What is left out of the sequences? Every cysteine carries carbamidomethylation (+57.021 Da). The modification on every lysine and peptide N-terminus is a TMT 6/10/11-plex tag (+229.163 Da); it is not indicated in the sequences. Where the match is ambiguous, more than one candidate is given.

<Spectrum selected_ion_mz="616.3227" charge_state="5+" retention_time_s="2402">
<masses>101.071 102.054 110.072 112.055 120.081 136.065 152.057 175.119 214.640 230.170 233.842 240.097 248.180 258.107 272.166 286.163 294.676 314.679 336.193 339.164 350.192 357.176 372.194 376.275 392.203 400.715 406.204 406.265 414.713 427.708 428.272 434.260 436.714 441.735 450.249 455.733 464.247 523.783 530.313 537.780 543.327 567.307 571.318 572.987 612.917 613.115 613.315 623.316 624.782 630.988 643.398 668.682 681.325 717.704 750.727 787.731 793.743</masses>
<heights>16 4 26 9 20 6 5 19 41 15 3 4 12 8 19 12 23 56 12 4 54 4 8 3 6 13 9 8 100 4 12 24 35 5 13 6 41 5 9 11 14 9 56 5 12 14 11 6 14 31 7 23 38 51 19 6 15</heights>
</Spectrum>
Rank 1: GFHQEVFLGKDLGGFDEDAEPRR
Chance of being right: 0.99
PTMs: only the fixed ones
Explained intensity: 85%
Cleavages seen: 14 of 22
Explained peaks: 101.07 is immonium Q, 102.05 is immonium E, 110.07 is immonium H, 120.08 is immonium F, 175.12 is y1, 214.64 is y3(2+), 230.17 is whole tag, 240.10 is internal QE-18, 258.11 is internal QE, 286.16 is b3(2+), 314.68 is y5(2+), 339.16 is internal QEV-18, 350.19 is b4(2+), 357.18 is internal QEV, 372.19 is y6(2+), 406.20 is b5-17(2+), 406.27 is a2, 414.71 is b5(2+), 427.71 is y7-18(2+), 428.27 is y3, 434.26 is b2, 436.71 is y7(2+), 455.73 is b6-17(2+), 464.25 is b6(2+), 530.31 is internal GKD, 537.78 is b7(2+), 543.33 is a3, 571.32 is b3, 572.99 is b11(3+), 612.92 is prec-17(5+), 613.12 is prec-17(5+) 13C, 613.32 is prec-17(5+) 13C2, 624.78 is y11(2+), 630.99 is y15(3+), 643.40 is internal LGKD, 668.68 is y16(3+), 681.33 is y12(2+), 717.70 is y17(3+), 750.73 is y18(3+), 793.74 is y19(3+)

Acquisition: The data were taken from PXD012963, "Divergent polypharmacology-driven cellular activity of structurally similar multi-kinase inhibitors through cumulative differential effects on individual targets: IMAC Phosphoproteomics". This sample is of Homo sapiens origin. The study compares two structurally related multi-kinase inhibitors, foretinib and cabozantinib, in lung cancer cells to explain their different anticancer activity. This dataset holds IMAC phosphoproteomics of H1155 cells treated with either drug or DMSO in duplicate, with all six samples combined in one TMT 6-plex pool and split into fractions. Sample details: strain: NCI-H1155; material: cells; health: lung cancer cell line; dose: 1 µM; time: 3 h; extract: IMAC phosphopeptide enrichment; tmt channels: DMSO vehicle, foretinib, cabozantinib (duplicates each). Proteins were cut into peptides with trypsin. MS instrument: Q Exactive.